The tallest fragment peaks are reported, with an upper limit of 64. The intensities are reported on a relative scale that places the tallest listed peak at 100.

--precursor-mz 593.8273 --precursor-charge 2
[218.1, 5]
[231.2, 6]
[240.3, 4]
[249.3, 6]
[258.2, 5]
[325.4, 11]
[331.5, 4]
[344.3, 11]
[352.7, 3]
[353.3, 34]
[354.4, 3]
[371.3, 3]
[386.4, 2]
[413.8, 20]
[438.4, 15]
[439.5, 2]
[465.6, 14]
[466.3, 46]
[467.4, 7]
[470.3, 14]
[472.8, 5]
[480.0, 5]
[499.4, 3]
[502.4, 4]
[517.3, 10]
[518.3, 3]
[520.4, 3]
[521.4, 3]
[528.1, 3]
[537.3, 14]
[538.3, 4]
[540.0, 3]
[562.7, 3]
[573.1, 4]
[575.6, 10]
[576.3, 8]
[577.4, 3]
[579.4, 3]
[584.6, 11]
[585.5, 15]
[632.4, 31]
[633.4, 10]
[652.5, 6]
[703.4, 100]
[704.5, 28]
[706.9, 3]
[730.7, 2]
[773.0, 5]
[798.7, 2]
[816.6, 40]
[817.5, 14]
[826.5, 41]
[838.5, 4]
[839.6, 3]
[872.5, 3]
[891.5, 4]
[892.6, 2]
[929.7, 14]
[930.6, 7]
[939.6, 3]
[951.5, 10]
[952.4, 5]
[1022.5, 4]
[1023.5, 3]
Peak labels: 218.1 y2 +AK; 517.3 y4 +WL; 632.4 y5 +D; 703.4 y6 +A; 816.6 y7 +I; 929.7 y8 +I; 465.6 y8^2; 258.2 b2 +EQ; 371.3 b3 +I; 499.4 y4-18; 240.3 b2-18; 353.3 b3-18; 466.3 b4-18; 652.5 b6-18; 838.5 b7-18; 951.5 b8-18; 584.6 prec-18^2; 354.4 b3-18 iso1; 518.3 y4 iso1; 633.4 y5 iso1; 704.5 y6 iso1; 817.5 y7 iso1; 930.6 y8 iso1
Best hit: EQIIADWLAK
Estimated confidence: firm, 99%
Not ruled out: none found
Mods: none; Elemental formula: C55H87N13O16; Error: +0.6 ppm; Order taken from the database: E1-Q2, W7-L8, A9-K10

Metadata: The study's record names Bathymodiolus thermophilus and Bathymodiolus azoricus. Sample conditions: material: gill tissue. Proteolytic enzyme: trypsin. Fragment masses are of low resolution, good to about 0.5 m/z.